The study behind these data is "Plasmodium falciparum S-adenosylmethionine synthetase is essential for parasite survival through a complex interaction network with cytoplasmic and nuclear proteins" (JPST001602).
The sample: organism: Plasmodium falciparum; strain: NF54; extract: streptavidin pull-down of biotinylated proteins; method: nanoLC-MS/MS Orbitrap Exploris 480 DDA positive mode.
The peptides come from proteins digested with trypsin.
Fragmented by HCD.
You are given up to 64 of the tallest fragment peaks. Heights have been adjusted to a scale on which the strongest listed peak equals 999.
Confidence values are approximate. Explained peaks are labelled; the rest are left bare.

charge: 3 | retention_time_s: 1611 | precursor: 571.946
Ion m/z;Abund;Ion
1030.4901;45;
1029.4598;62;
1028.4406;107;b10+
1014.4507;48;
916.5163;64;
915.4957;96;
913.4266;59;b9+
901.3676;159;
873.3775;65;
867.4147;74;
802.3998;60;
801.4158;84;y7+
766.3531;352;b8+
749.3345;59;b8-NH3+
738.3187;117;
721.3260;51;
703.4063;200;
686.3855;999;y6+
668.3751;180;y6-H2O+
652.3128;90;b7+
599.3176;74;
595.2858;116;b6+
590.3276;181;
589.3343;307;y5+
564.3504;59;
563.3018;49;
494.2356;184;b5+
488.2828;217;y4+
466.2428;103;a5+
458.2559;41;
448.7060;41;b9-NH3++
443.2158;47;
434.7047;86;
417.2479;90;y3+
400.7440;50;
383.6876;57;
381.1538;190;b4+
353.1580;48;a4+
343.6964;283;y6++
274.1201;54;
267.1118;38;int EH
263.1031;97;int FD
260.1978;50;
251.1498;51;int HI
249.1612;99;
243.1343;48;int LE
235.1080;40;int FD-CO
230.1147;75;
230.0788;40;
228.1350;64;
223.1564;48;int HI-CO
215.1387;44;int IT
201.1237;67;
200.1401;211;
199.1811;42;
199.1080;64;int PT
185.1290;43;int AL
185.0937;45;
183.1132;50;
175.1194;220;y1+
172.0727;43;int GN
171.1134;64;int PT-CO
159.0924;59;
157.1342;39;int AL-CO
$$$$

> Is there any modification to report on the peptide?
The answer is no.

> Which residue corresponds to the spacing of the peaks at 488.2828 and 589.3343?
The residue mass of threonine (T) is 101.0477, which matches the gap of 101.0515.

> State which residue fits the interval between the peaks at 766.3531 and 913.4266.
Delta = 147.0735; match: phenylalanine (F) (residue mass 147.0684).

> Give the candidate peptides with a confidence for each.
GGEHITGNFDPTALER (99%)

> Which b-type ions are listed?
b4, b5, b6, b7, b8, b9 and b10.

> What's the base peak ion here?
m/z 686.3855 represents y6+, namely the last 6 residues (PTALER), charge 1+.

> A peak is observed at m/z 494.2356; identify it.
At m/z 494.2356 the ion is b5+, which denotes the first 5 residues (GGEHI), charge 1+.

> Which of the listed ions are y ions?
y1, y3, y4, y5, y6 and y7.